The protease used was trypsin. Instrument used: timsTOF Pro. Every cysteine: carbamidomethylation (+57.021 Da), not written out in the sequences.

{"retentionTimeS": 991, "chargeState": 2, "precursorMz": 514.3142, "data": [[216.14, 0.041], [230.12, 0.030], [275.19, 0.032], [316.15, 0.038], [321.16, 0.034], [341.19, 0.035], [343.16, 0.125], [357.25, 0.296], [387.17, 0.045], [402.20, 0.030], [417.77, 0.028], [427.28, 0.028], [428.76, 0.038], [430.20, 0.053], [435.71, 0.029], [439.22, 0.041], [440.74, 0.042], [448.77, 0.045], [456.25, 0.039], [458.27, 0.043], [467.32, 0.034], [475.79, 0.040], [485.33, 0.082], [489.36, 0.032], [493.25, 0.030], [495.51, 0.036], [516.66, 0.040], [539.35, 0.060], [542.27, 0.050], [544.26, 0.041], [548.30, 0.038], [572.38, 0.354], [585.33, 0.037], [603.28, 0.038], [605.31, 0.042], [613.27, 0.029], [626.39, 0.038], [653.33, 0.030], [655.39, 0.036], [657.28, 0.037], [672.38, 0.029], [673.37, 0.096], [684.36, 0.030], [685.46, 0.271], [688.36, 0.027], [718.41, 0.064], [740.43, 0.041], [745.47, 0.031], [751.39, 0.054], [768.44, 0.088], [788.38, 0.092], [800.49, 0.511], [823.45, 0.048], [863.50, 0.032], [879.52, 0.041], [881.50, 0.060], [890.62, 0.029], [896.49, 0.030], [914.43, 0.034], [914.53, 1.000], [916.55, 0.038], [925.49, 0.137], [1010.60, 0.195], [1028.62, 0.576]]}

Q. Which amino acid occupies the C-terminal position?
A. Lysine [K].

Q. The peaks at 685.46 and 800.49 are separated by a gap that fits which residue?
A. The residue matching the gap of 115.03 is aspartate (D), residue mass 115.03.

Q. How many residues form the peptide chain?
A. It contains 9 residues.

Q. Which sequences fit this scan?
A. INDLSKPIK
Reliability: high
Close rivals: none

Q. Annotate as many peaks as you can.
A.
357.25 y3 +PIK
572.38 y5 +SK
685.46 y6 +L
800.49 y7 +D
914.53 y8 +N
343.16 b3 +IND
456.25 b4 +L
768.44 b7 +SKP
881.50 b8 +I
448.77 y8-H2O++
439.22 b4-NH3
751.39 b7-NH3
863.50 b8-H2O
740.43 a7
430.20 int. NDLS

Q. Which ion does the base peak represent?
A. m/z 914.53: y8, the last 8 residues (NDLSKPIK), charge 1+.

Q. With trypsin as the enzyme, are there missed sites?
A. Missed cleavages: none.

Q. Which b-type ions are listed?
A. b3, b4, b7 and b8.